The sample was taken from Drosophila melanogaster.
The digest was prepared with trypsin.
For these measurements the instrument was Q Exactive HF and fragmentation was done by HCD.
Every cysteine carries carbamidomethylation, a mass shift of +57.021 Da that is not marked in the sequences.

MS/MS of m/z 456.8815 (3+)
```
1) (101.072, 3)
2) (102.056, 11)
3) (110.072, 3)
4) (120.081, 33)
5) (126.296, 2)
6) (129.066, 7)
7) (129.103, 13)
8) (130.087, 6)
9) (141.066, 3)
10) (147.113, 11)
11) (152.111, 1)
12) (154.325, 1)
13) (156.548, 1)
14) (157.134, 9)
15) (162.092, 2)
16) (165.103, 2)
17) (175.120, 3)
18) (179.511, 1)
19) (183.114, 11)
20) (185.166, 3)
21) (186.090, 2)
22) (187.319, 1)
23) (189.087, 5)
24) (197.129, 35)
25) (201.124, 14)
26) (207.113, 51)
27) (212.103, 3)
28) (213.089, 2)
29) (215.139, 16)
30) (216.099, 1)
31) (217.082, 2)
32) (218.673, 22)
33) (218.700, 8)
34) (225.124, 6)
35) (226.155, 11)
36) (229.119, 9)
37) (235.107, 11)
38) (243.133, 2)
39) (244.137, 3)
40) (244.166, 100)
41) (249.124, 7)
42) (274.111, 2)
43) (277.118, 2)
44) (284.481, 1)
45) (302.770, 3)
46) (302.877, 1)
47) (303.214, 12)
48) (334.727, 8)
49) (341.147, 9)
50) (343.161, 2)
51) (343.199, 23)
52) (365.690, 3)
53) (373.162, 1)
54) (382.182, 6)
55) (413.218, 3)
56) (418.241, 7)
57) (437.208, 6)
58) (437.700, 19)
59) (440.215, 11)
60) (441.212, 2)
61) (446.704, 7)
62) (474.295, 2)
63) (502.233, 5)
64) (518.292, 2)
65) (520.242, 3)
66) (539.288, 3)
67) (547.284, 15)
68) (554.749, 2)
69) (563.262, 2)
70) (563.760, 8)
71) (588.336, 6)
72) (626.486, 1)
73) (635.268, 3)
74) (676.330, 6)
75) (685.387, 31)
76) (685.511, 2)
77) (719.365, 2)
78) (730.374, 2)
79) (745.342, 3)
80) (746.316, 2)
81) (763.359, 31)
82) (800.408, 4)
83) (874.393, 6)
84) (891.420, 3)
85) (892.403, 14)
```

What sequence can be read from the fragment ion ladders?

For the precursor at m/z 456.8815 in charge state 3+, the neutral mass is 1367.623 Da.

The y series goes from the C-terminus, and its starting value is water plus a proton (19.018):
y1 147.113: +128.095 = K
y2 303.214: +156.101 = R
y3 418.241: +115.027 = D
y4 547.284: +129.043 = E
y5 676.330: +129.046 = E
y6 763.359: +87.029 = S
y7 892.403: +129.044 = tentatively E
MH+ exceeds the last y ion by 476.23, corresponding to an open gap

Partial sequence: [476.23 Da][129.044 Da]SEEDRK.

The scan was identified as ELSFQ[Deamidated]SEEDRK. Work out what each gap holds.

476.23: ELSF, 476.227 by calculation
129.044: Q[Deamidated], 129.043 by calculation
Total: 1367.620 Da calculated, 1367.623 Da from the precursor.

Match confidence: 99%
Peaks accounted for: 147.113 (y1), 303.214 (y2), 152.111 (y2^2), 418.241 (y3), 547.284 (y4), 676.330 (y5), 763.359 (y6), 382.182 (y6^2), 892.403 (y7), 446.704 (y7^2), 520.242 (y8^2), 563.760 (y9^2), 243.133 (b2), 129.103 (y1-H2O), 130.087 (y1-NH3), 745.342 (y6-H2O), 874.393 (y7-H2O), 437.700 (y7-H2O^2), 554.749 (y9-H2O^2), 225.124 (b2-H2O), 102.056 (a1), 215.139 (a2), 120.081 (Imm-F)